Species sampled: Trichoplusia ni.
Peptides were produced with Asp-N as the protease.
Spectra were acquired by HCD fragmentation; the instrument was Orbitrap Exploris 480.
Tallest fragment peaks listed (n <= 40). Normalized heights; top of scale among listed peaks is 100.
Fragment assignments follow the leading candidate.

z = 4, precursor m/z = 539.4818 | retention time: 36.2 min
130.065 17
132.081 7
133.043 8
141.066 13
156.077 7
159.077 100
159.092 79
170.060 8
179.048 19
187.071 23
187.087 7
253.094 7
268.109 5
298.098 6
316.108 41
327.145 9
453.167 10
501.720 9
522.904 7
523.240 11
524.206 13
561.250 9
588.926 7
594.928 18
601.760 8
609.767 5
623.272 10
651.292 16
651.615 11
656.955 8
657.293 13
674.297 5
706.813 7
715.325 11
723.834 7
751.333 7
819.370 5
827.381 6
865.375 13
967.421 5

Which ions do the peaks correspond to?
y1+ +C[Carbamidomethyl] 179.048
y2+ +H 316.108
y3+ +H 453.167
y4+ +A 524.206
y5+ +V 623.272
y6+ +Q 751.333
y7+ +N 865.375
y8++ +H 501.720
y10++ +AE 601.760
y11++ +V 651.292
y12++ +Q 715.325
y13+++ +H 522.904
y14+++ +D 561.250
y15+++ +T 594.928
y16+++ +W 656.955
b2+ +DA 187.071
y2-H2O+ 298.098
y12-NH3++ 706.813
a2+ 159.077
internal DH 253.094
immonium C(cam) 133.043
immonium W 159.092
y13+++ isotope 523.240
y16+++ isotope 657.293

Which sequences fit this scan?
DAWTDHQVAEHNQVAHHC[Carbamidomethyl]
Probability correct: 0.99
Other candidates: none in contention